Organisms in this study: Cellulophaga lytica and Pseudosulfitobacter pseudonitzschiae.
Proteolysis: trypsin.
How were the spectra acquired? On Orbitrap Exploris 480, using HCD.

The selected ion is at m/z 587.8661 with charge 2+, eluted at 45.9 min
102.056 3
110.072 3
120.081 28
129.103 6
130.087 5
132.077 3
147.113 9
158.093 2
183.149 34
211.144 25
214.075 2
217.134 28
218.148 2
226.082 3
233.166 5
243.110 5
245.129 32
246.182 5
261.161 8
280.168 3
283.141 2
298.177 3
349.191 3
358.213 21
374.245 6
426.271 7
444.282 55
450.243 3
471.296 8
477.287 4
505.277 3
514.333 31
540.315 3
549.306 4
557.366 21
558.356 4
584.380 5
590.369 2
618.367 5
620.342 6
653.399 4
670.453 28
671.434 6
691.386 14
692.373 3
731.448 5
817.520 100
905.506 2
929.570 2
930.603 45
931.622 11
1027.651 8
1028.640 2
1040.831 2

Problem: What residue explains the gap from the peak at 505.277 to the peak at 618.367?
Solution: That is a gap of 113.090, so it matches leucine or isoleucine (L/I) (residue mass 113.084).

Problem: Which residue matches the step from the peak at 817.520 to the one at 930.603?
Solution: Here the gap is 113.083, a match for leucine or isoleucine (L/I) with its residue mass of 113.084.

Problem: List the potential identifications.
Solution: FPIFILPTVK - firm

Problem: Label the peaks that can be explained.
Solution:
imm F	120.08
y1-H2O	129.10
y1-NH3	130.09
y1	147.11
int PI-CO	183.15
int PI	211.14
a2	217.13
int IF-CO	233.17
b2	245.13
y2	246.18
int IF	261.16
int PTV-H2O	280.17
int PTV	298.18
b3	358.21
int IFI	374.25
y4-H2O	426.27
y4	444.28
int PIFI	471.30
a4	477.29
b4	505.28
y9^2+	514.33
y5	557.37
int PIFIL	584.38
a5	590.37
b5	618.37
y6	670.45
b6	731.45
y7	817.52
y8	930.60
y9	1027.65

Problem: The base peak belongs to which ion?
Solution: You are looking at y7 at m/z 817.520, which corresponds to the last 7 residues (FILPTVK), charge 1+.